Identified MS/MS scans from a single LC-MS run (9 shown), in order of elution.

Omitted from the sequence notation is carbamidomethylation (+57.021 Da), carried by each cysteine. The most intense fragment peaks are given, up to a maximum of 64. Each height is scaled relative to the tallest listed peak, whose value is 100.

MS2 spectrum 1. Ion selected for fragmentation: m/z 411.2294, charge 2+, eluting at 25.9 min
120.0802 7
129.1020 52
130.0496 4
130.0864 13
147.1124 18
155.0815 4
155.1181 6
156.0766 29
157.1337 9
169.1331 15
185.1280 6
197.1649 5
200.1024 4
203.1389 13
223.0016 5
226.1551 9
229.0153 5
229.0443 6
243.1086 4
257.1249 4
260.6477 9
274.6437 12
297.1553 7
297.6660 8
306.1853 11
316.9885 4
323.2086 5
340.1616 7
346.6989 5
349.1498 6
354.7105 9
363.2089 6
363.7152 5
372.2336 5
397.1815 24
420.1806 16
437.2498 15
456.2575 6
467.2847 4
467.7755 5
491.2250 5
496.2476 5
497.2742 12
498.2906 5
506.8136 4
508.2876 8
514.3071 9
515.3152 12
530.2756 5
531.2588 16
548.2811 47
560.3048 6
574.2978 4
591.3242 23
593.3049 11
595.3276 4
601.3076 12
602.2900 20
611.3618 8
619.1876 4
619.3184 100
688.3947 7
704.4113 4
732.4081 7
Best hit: KAYGQALA
Certainty: 95%
Formula: C37H60N10O11; Protein: Transketolase (TKT, P29401); Measured neutral mass: 820.444 Da
Identified fragments:
120.0802 7 ?
129.1020 52 ?
130.0496 4 ?
130.0864 13 ?
147.1124 18 ?
155.0815 4 ?
155.1181 6 ?
156.0766 29 ?
157.1337 9 ?
169.1331 15 ?
185.1280 6 y2-H2O+
197.1649 5 ?
200.1024 4 ?
203.1389 13 y2+
223.0016 5 ?
226.1551 9 ?
229.0153 5 ?
229.0443 6 ?
243.1086 4 ?
257.1249 4 internal-GQA
260.6477 9 ?
274.6437 12 b5++
297.1553 7 ?
297.6660 8 ?
306.1853 11 ?
316.9885 4 ?
323.2086 5 ?
340.1616 7 ?
346.6989 5 ?
349.1498 6 internal-YGQ
354.7105 9 ?
363.2089 6 b3+
363.7152 5 ?
372.2336 5 ?
397.1815 24 ?
420.1806 16 ?
437.2498 15 ?
456.2575 6 ?
467.2847 4 ?
467.7755 5 ?
491.2250 5 ?
496.2476 5 ?
497.2742 12 ?
498.2906 5 ?
506.8136 4 ?
508.2876 8 ?
514.3071 9 ?
515.3152 12 ?
530.2756 5 b5-H2O+
531.2588 16 b5-NH3+
548.2811 47 b5+
560.3048 6 ?
574.2978 4 ?
591.3242 23 a6+
593.3049 11 ?
595.3276 4 ?
601.3076 12 b6-H2O+
602.2900 20 b6-NH3+
611.3618 8 ?
619.1876 4 ?
619.3184 100 b6+
688.3947 7 ?
704.4113 4 a7+
732.4081 7 b7+
Apparently also in the isolation window: KRTQPPPKLPVGPSH [z=4] - y1+ 156.0766, y2+ 243.1086, y3+ 340.1616, y4+ 397.1815, y5+ 496.2476, b4+ 514.3071, y6+ 593.3049, b5+ 611.3618

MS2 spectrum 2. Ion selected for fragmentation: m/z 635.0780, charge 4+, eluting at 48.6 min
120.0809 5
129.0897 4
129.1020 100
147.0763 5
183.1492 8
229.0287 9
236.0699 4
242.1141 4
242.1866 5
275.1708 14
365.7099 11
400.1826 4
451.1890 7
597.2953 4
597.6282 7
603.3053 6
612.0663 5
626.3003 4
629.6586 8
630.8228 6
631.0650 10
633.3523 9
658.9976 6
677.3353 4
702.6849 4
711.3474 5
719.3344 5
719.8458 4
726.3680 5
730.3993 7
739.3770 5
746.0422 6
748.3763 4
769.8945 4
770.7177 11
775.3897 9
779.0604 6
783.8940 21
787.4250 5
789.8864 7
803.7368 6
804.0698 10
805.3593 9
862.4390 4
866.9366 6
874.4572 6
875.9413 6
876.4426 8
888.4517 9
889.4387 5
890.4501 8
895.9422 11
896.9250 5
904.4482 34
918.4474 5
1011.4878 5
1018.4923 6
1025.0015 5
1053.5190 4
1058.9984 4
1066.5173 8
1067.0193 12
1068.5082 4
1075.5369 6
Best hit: KVAFRDCEGRYLAPSGPSGTLKAG
Certainty: 99%
Formula: C110H177N33O34S; Protein: Fascin (FSCN1, Q16658); Measured neutral mass: 2536.283 Da
Identified fragments:
120.0809 5 imm. F
129.0897 4 ?
129.1020 100 ?
147.0763 5 y2+
183.1492 8 ?
229.0287 9 ?
236.0699 4 ?
242.1141 4 internal-PSG
242.1866 5 ?
275.1708 14 y3+
365.7099 11 y8++
400.1826 4 ?
451.1890 7 ?
597.2953 4 ?
597.6282 7 ?
603.3053 6 b16+++
612.0663 5 ?
626.3003 4 ?
629.6586 8 ?
630.8228 6 precursor-NH3++++
631.0650 10 ?
633.3523 9 y7+
658.9976 6 ?
677.3353 4 ?
702.6849 4 ?
711.3474 5 ?
719.3344 5 ?
719.8458 4 ?
726.3680 5 ?
730.3993 7 y8+
739.3770 5 b12-H2O++
746.0422 6 ?
748.3763 4 b12++
769.8945 4 ?
770.7177 11 y22+++
775.3897 9 b13-NH3++
779.0604 6 ?
783.8940 21 b13++
787.4250 5 y9+
789.8864 7 ?
803.7368 6 y23+++
804.0698 10 y23+++ isotope
805.3593 9 ?
862.4390 4 ?
866.9366 6 b15-H2O++
874.4572 6 y10+
875.9413 6 b15++
876.4426 8 b15++ isotope
888.4517 9 ?
889.4387 5 ?
890.4501 8 ?
895.9422 11 b16-NH3++
896.9250 5 ?
904.4482 34 b16++
918.4474 5 ?
1011.4878 5 ?
1018.4923 6 ?
1025.0015 5 b19++
1053.5190 4 ?
1058.9984 4 ?
1066.5173 8 b20-H2O++
1067.0193 12 b20-NH3++
1068.5082 4 ?
1075.5369 6 b20++

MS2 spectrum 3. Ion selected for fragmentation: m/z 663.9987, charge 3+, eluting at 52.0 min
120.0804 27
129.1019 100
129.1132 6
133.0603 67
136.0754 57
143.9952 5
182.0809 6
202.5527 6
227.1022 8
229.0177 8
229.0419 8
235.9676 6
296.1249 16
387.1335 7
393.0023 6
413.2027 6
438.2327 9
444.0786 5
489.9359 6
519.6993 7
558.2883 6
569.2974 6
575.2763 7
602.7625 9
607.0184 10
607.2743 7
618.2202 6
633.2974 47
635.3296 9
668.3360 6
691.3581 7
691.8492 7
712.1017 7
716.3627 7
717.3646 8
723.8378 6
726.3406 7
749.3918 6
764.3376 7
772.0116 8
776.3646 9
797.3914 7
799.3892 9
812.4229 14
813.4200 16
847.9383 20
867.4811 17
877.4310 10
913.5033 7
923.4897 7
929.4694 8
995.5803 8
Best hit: KLQFHNVKPECLEAYN
Certainty: 90%
Formula: C89H136N24O26S; Protein: Protein NipSnap homolog 2 (NIPSNAP2, O75323); Measured neutral mass: 1988.974 Da
Identified fragments:
120.0804 27 imm. F
129.1019 100 ?
129.1132 6 ?
133.0603 67 y1+
136.0754 57 imm. Y
143.9952 5 ?
182.0809 6 ?
202.5527 6 ?
227.1022 8 ?
229.0177 8 ?
229.0419 8 ?
235.9676 6 ?
296.1249 16 y2+
387.1335 7 internal-PEC
393.0023 6 ?
413.2027 6 ?
438.2327 9 ?
444.0786 5 ?
489.9359 6 ?
519.6993 7 ?
558.2883 6 ?
569.2974 6 ?
575.2763 7 ?
602.7625 9 ?
607.0184 10 ?
607.2743 7 ?
618.2202 6 ?
633.2974 47 ?
635.3296 9 ?
668.3360 6 ?
691.3581 7 b11++
691.8492 7 ?
712.1017 7 ?
716.3627 7 ?
717.3646 8 ?
723.8378 6 ?
726.3406 7 ?
749.3918 6 ?
764.3376 7 ?
772.0116 8 ?
776.3646 9 ?
797.3914 7 ?
799.3892 9 ?
812.4229 14 b13++
813.4200 16 ?
847.9383 20 b14++
867.4811 17 b7+
877.4310 10 ?
913.5033 7 ?
923.4897 7 ?
929.4694 8 b15++
995.5803 8 b8+

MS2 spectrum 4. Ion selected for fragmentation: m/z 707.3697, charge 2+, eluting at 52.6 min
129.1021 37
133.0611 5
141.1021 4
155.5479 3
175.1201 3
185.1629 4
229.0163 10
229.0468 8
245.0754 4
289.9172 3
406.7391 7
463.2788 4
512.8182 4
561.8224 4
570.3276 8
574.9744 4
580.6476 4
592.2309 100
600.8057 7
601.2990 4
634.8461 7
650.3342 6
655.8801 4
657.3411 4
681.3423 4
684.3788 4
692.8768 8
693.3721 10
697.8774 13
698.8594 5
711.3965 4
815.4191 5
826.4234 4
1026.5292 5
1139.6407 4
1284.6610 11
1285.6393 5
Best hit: KSGSLENVPNVGVN
Certainty: 90%
Formula: C59H100N18O22; Protein: Biliverdin reductase A (BLVRA, P53004); Measured neutral mass: 1412.725 Da
Identified fragments:
129.1021 37 ?
133.0611 5 y1+
141.1021 4 ?
155.5479 3 ?
175.1201 3 ?
185.1629 4 ?
229.0163 10 ?
229.0468 8 ?
245.0754 4 ?
289.9172 3 ?
406.7391 7 ?
463.2788 4 ?
512.8182 4 ?
561.8224 4 ?
570.3276 8 ?
574.9744 4 ?
580.6476 4 ?
592.2309 100 ?
600.8057 7 ?
601.2990 4 ?
634.8461 7 ?
650.3342 6 ?
655.8801 4 ?
657.3411 4 ?
681.3423 4 ?
684.3788 4 ?
692.8768 8 ?
693.3721 10 ?
697.8774 13 ?
698.8594 5 precursor-NH3++
711.3965 4 ?
815.4191 5 b8+
826.4234 4 ?
1026.5292 5 b10+
1139.6407 4 ?
1284.6610 11 ?
1285.6393 5 y13+

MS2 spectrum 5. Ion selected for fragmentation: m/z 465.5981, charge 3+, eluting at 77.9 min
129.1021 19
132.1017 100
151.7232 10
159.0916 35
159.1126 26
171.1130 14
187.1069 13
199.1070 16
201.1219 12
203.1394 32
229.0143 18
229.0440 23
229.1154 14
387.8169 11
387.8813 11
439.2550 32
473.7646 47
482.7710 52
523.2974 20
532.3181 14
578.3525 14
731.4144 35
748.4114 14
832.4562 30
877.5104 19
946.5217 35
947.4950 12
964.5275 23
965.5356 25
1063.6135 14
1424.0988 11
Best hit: KAHQLWLSVEAL
Certainty: 90%
Formula: C65H103N17O17; Protein: MICOS complex subunit MIC60 (IMMT, Q16891); Measured neutral mass: 1393.772 Da
Identified fragments:
129.1021 19 ?
132.1017 100 y1+
151.7232 10 ?
159.0916 35 imm. W
159.1126 26 internal-SV-CO
171.1130 14 ?
187.1069 13 internal-SV
199.1070 16 ?
201.1219 12 internal-LS
203.1394 32 y2+
229.0143 18 ?
229.0440 23 ?
229.1154 14 ?
387.8169 11 ?
387.8813 11 ?
439.2550 32 b7++
473.7646 47 b8-H2O++
482.7710 52 b8++
523.2974 20 b9-H2O++
532.3181 14 ?
578.3525 14 ?
731.4144 35 ?
748.4114 14 ?
832.4562 30 ?
877.5104 19 b7+
946.5217 35 b8-H2O+
947.4950 12 b8-NH3+
964.5275 23 b8+
965.5356 25 b8+ isotope
1063.6135 14 b9+
1424.0988 11 ?

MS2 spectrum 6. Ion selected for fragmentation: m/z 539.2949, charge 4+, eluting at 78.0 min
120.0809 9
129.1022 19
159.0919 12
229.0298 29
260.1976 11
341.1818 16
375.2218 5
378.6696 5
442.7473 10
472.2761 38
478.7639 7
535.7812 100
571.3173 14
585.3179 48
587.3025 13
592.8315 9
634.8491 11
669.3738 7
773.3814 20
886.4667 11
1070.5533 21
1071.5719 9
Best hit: KGRIAVGSDADVVIWDPDKL
Certainty: 90%
Formula: C96H156N26O30; Protein: Dihydropyrimidinase-related protein 1 (CRMP1, Q14194); Measured neutral mass: 2153.150 Da
Identified fragments:
120.0809 9 ?
129.1022 19 ?
159.0919 12 imm. W
229.0298 29 ?
260.1976 11 y2+
341.1818 16 internal-PDK
375.2218 5 y3+
378.6696 5 ?
442.7473 10 b9++
472.2761 38 y4+
478.7639 7 ?
535.7812 100 b11++
571.3173 14 ?
585.3179 48 b12++
587.3025 13 y5+
592.8315 9 ?
634.8491 11 b13++
669.3738 7 ?
773.3814 20 y6+
886.4667 11 y7+
1070.5533 21 b11+
1071.5719 9 ?

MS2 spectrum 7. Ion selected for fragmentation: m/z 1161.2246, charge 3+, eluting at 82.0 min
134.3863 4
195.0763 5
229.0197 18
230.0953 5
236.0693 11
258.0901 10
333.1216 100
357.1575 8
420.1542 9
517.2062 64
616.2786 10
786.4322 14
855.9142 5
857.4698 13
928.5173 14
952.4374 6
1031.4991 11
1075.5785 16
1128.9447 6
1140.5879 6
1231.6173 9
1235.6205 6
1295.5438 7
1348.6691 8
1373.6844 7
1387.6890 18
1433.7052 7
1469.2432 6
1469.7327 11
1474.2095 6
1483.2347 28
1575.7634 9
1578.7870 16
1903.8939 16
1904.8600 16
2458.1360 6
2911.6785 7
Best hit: KLASGETVAAFCLTEPSSGSDAASIRTSAVPSPCG
Certainty: 90%
Formula: C145H237N41O54S2; Protein: Very long-chain specific acyl-CoA dehydrogenase, mitochondrial (ACADVL, P49748); Measured neutral mass: 3480.652 Da
Identified fragments:
134.3863 4 ?
195.0763 5 ?
229.0197 18 ?
230.0953 5 internal-PC-CO
236.0693 11 y2+
258.0901 10 internal-PC
333.1216 100 y3+
357.1575 8 ?
420.1542 9 y4+
517.2062 64 y5+
616.2786 10 y6+
786.4322 14 b8+
855.9142 5 ?
857.4698 13 b9+
928.5173 14 b10+
952.4374 6 y20++
1031.4991 11 y10+
1075.5785 16 b11+
1128.9447 6 ?
1140.5879 6 ?
1231.6173 9 y12+
1235.6205 6 b12+
1295.5438 7 ?
1348.6691 8 b13+
1373.6844 7 y14+
1387.6890 18 ?
1433.7052 7 b29++
1469.2432 6 ?
1469.7327 11 ?
1474.2095 6 b30-H2O++
1483.2347 28 b30++
1575.7634 9 y16+
1578.7870 16 b15+
1903.8939 16 y20+
1904.8600 16 ?
2458.1360 6 ?
2911.6785 7 ?

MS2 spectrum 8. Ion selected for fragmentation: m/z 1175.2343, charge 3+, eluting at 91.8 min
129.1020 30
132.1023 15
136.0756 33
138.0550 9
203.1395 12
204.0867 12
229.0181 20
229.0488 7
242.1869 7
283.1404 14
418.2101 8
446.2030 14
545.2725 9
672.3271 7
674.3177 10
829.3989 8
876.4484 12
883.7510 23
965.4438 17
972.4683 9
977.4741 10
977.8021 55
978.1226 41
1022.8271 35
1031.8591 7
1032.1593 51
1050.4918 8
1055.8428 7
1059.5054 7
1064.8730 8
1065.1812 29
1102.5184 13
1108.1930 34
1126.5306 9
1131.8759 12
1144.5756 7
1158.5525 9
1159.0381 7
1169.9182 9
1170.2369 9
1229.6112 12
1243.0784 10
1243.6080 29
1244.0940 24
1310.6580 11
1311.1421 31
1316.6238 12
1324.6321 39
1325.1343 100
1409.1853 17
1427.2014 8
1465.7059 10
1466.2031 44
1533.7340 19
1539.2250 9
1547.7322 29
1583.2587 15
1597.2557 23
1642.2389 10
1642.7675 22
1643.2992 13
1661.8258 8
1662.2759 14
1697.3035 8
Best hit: KLGEEDEQGWCRGRLDSGQLGLYPANYVEAI
Certainty: 90%
Formula: C153H235N43O51S; Protein: Protein kinase C and casein kinase substrate in neurons protein 1 (PACSIN1, Q9BY11); Measured neutral mass: 3522.681 Da
Identified fragments:
129.1020 30 ?
132.1023 15 y1+
136.0756 33 imm. Y
138.0550 9 ?
203.1395 12 y2+
204.0867 12 ?
229.0181 20 ?
229.0488 7 ?
242.1869 7 b2+
283.1404 14 ?
418.2101 8 ?
446.2030 14 ?
545.2725 9 ?
672.3271 7 b6+
674.3177 10 ?
829.3989 8 ?
876.4484 12 y8+
883.7510 23 ?
965.4438 17 b16++
972.4683 9 ?
977.4741 10 ?
977.8021 55 ?
978.1226 41 ?
1022.8271 35 ?
1031.8591 7 ?
1032.1593 51 ?
1050.4918 8 ?
1055.8428 7 ?
1059.5054 7 ?
1064.8730 8 ?
1065.1812 29 ?
1102.5184 13 ?
1108.1930 34 ?
1126.5306 9 ?
1131.8759 12 ?
1144.5756 7 ?
1158.5525 9 ?
1159.0381 7 ?
1169.9182 9 ?
1170.2369 9 ?
1229.6112 12 ?
1243.0784 10 ?
1243.6080 29 ?
1244.0940 24 ?
1310.6580 11 ?
1311.1421 31 ?
1316.6238 12 ?
1324.6321 39 b23++
1325.1343 100 b23++ isotope
1409.1853 17 ?
1427.2014 8 ?
1465.7059 10 b26++
1466.2031 44 ?
1533.7340 19 ?
1539.2250 9 ?
1547.7322 29 ?
1583.2587 15 ?
1597.2557 23 ?
1642.2389 10 ?
1642.7675 22 ?
1643.2992 13 ?
1661.8258 8 ?
1662.2759 14 ?
1697.3035 8 ?

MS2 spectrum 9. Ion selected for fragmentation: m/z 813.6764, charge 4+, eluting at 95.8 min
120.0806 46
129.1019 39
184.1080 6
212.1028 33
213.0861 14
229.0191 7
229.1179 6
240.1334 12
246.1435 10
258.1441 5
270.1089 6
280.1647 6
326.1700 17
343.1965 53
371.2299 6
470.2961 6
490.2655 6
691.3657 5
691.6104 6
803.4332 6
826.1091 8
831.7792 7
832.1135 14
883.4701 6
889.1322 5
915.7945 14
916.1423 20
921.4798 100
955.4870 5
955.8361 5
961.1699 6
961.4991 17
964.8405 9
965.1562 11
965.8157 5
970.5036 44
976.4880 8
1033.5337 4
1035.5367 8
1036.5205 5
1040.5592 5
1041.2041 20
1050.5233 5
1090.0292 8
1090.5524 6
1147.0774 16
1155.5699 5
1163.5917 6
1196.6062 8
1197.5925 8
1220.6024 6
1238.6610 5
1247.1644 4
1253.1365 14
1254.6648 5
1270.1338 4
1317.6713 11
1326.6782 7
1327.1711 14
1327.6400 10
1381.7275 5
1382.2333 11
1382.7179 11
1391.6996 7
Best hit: KELVNNLAEIYGRIEREHQISPGDFPNL
Certainty: 90%
Formula: C144H227N41O45; Protein: EH domain-containing protein 3 (EHD3, Q9NZN3); Measured neutral mass: 3250.676 Da
Identified fragments:
120.0806 46 imm. F
129.1019 39 ?
184.1080 6 internal-PN-CO
212.1028 33 internal-PN
213.0861 14 ?
229.0191 7 ?
229.1179 6 y2-NH3+
240.1334 12 b2-H2O+
246.1435 10 y2+
258.1441 5 b2+
270.1089 6 internal-PGD
280.1647 6 ?
326.1700 17 y3-NH3+
343.1965 53 y3+
371.2299 6 b3+
470.2961 6 b4+
490.2655 6 y4+
691.3657 5 ?
691.6104 6 ?
803.4332 6 ?
826.1091 8 ?
831.7792 7 b21+++
832.1135 14 b21+++ isotope
883.4701 6 ?
889.1322 5 ?
915.7945 14 ?
916.1423 20 ?
921.4798 100 b24+++
955.4870 5 ?
955.8361 5 ?
961.1699 6 y25+++
961.4991 17 y25+++ isotope
964.8405 9 ?
965.1562 11 ?
965.8157 5 ?
970.5036 44 b25+++
976.4880 8 ?
1033.5337 4 ?
1035.5367 8 ?
1036.5205 5 ?
1040.5592 5 ?
1041.2041 20 ?
1050.5233 5 ?
1090.0292 8 ?
1090.5524 6 ?
1147.0774 16 ?
1155.5699 5 ?
1163.5917 6 ?
1196.6062 8 ?
1197.5925 8 ?
1220.6024 6 ?
1238.6610 5 b21-NH3++
1247.1644 4 b21++
1253.1365 14 ?
1254.6648 5 ?
1270.1338 4 ?
1317.6713 11 ?
1326.6782 7 ?
1327.1711 14 ?
1327.6400 10 ?
1381.7275 5 b24++
1382.2333 11 b24++ isotope
1382.7179 11 ?
1391.6996 7 y24++

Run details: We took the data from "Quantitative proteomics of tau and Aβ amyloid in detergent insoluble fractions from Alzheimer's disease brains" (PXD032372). The biological material was derived from Homo sapiens. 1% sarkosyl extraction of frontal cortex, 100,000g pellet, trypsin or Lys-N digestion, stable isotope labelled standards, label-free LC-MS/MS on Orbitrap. Experimental condition: material: frontal cortex; clinical group: Alzheimer's disease. Protein digestion was performed with Lys-N. Acquired on Orbitrap Eclipse with HCD.